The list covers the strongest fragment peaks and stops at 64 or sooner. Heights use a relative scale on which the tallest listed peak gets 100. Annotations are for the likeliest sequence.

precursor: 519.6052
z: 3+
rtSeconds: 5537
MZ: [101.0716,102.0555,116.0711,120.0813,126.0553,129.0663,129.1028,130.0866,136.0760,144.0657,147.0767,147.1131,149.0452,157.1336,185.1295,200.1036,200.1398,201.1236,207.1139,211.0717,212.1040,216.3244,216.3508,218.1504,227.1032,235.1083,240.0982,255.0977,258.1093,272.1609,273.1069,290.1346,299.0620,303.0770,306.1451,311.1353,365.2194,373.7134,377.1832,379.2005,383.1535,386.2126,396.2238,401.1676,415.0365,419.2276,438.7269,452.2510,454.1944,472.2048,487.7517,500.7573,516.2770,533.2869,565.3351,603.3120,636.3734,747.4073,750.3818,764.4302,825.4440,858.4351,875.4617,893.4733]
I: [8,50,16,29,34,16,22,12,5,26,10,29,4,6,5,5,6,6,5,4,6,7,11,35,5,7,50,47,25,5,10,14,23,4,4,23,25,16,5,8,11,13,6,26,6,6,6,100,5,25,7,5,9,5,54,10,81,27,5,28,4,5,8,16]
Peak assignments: 147.1131 is y1+ +K; 419.2276 is y4+ +NTG; 516.2770 is y5+ +P; 603.3120 is y6+ +S; 750.3818 is y7+ +F; 129.1028 is y1-H2O+; 130.0866 is y1-NH3+; 120.0813 is imm(F)
Possible sequences:
1) KLTFDTTFSPNTGK [moderate]
Observed mass: 1555.794 Da

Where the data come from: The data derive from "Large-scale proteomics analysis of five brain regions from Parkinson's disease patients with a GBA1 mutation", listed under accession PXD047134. The biological material was derived from Homo sapiens. Protein digestion was performed with trypsin. Instrument: Q Exactive HF, HCD.